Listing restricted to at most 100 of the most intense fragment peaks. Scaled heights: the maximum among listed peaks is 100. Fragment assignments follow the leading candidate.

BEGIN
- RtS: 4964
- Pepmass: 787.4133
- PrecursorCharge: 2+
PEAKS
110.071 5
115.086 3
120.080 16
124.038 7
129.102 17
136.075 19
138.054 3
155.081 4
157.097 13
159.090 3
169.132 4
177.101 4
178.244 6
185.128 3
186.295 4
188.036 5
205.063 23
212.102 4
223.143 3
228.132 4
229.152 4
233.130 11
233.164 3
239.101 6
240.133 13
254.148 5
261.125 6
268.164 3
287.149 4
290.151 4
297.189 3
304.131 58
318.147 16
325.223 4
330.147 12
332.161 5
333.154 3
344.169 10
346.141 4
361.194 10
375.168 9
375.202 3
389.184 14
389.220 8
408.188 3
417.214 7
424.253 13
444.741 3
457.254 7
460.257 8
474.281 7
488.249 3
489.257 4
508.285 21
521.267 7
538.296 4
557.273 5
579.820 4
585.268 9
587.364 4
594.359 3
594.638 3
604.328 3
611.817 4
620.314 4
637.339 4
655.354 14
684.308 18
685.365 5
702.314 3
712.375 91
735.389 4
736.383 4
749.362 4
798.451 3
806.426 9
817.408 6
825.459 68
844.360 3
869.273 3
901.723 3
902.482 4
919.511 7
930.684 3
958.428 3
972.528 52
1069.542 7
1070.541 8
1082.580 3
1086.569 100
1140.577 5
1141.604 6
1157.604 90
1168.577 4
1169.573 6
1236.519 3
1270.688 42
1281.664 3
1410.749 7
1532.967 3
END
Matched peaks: F immonium = 120.08, a2 = 129.10, Y immonium = 136.08, b2 = 157.10, int. LA = 185.13, int. GM[Oxidation] = 205.06, int. M[Oxidation]L-CO = 233.13, y2 = 239.10, b3-CH4SO = 240.13, int. M[Oxidation]L = 261.13, b3 = 304.13, int. GM[Oxidation]L = 318.15, int. M[Oxidation]LA = 332.16, int. ANF = 333.15, int. GFR = 361.19, int. NFL = 375.20, int. GM[Oxidation]LA = 389.18, a4 = 389.22, b4 = 417.21, b5-CH4SO = 424.25, a5 = 460.26, int. LGFR = 474.28, b5 = 488.25, y4 = 508.29, b6-CH4SO = 538.30, b6-NH3 = 585.27, b11++ = 611.82, y5 = 655.35, b7-CH4SO = 685.37, y6 = 712.38, b7 = 749.36, b8-CH4SO = 798.45, y7 = 825.46, y8 = 972.53, y9-NH3 = 1069.54, y9-NH3 iso1 = 1070.54, y9 = 1086.57, y10-NH3 = 1140.58, y10 = 1157.60, y11 = 1270.69, y13-CH4SO = 1410.75
Peptide matches:
#1 VGM[Oxidation]LANFLGFRIYG (confidence 99%)
Modifications: oxidation on M3
Chemical formula: C74H112N18O18S
Cleavages seen: 11 of 13
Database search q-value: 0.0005
Measured neutral mass: 1572.812 Da
Order taken from the database: V1-G2, Y13-G14

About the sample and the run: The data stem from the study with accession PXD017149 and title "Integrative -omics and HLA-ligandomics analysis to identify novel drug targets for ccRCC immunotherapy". The sample comes from Homo sapiens. The sample: material: tumor tissue; clinical group: clear cell renal cell carcinoma; extract: HLA class II peptides (Tü39 and L243 immunoprecipitation). Was there a digestion step? No, the peptides were measured without protease treatment. Fragmentation by HCD; spectra measured on LTQ Orbitrap.